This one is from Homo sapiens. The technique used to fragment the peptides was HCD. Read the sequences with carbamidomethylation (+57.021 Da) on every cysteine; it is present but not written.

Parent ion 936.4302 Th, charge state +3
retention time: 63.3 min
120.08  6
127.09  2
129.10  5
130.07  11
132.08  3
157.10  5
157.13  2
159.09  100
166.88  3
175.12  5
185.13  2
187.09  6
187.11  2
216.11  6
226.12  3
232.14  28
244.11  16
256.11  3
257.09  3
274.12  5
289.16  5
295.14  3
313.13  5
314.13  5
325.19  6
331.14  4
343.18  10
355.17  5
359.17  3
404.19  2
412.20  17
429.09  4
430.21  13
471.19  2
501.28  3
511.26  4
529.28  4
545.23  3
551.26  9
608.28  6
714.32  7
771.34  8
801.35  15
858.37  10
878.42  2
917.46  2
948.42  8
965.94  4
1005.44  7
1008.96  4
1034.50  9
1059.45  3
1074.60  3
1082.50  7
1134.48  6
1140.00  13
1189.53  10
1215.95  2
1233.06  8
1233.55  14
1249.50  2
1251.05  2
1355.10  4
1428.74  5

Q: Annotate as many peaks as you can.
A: y2 232.14, y3 289.16, y4 404.19, y5 551.26, y6 608.28, y7 771.34, y8 858.37, y9 1005.44, y10 1134.48, y11 1249.50, y18++ 1008.96, y19++ 1082.50, y20++ 1140.00, y21++ 1189.53, y22++ 1233.06, b2 157.10, b3 343.18, b4 430.21, b5 529.28, b9 1034.50, b4-H2O 412.20, b5-H2O 511.26, b22-H2O++ 1251.05, a2 129.10, a5 501.28, SV internal 187.11, GW-CO internal 216.11, PQ internal 226.12, GW internal 244.11, WS-H2O internal 256.11, WS internal 274.12, GWS-H2O internal 313.13, GWS internal 331.14, immonium F 120.08, immonium W 159.09, y22++ isotope 1233.55

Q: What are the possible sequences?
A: VGWSVDFSRPQLGEDEFSYGFDGRG - 0.99

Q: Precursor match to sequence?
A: From the calculated m/z, 936.4281, an error of +2.3 ppm follows.

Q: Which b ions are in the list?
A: b2, b3, b4, b5 and b9.

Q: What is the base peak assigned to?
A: The peak at m/z 159.09 is the ion immonium W, which here means the immonium ion of tryptophan.